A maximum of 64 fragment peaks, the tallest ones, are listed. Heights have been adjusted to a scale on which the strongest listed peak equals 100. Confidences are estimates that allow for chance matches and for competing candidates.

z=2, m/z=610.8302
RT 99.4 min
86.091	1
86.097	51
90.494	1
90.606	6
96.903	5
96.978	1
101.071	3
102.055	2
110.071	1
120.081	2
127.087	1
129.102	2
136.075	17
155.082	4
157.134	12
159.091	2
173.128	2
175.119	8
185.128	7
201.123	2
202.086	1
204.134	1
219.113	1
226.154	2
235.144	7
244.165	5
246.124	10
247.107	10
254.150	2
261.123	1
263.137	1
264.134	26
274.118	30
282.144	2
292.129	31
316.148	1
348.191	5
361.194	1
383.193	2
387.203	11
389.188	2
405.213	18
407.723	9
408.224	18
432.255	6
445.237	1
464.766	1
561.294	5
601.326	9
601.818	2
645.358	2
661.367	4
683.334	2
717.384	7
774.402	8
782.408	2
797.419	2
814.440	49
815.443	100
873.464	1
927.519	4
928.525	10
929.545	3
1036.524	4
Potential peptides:
#1 AIYVESLSNPK: 99%
Modified residues: none
Elemental formula: C55H89N13O18
Calculated mass: 1219.6449 Da
Error: +0.8 ppm
Explained intensity: 22%
Backbone bonds with an ion: 6 of 10
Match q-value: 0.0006
Neutral mass: 1219.646 Da
Fragment matches: L/I immonium 86.097, E immonium 102.055, y1-H2O 129.102, Y immonium 136.075, a2 157.134, b2 185.128, y2-H2O 226.154, y2 244.165, int VES 316.148, b3 348.191, y4 445.237, precursor-H2O++ 601.818, y6 645.358, y7 774.402, y8 873.464, y9 1036.524
Probable co-eluting peptide: QYIPGVETGVR [z=2] - y1 175.119, b2 292.129, b3 405.213, y4 432.255, y5 561.294, y7 717.384, y8 814.440, y9 927.519

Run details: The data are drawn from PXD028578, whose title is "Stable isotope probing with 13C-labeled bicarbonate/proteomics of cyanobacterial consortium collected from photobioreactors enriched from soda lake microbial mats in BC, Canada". Stable isotope probing with 13C-bicarbonate combined with metaproteomics was used to follow carbon transfer from the cyanobacterium Candidatus Phormidium alkaliphilum to heterotrophic members of an alkaliphilic soda-lake consortium. Cultures from a stirred photobioreactor received 2% 13C bicarbonate under a 16:8 h light:dark cycle. Samples were taken initially and at the end of each day and night over two days. Sample conditions: organism: cyanobacterial consortium (Candidatus Phormidium alkaliphilum with heterotrophic bacteria); material: cell pellet; treatment: 13C-bicarbonate (2% 13C); setting: stirred photobioreactor, 16:8 h light:dark. Digestion of the proteins employed trypsin. The measurements used Q Exactive as the mass spectrometer and HCD for fragmentation.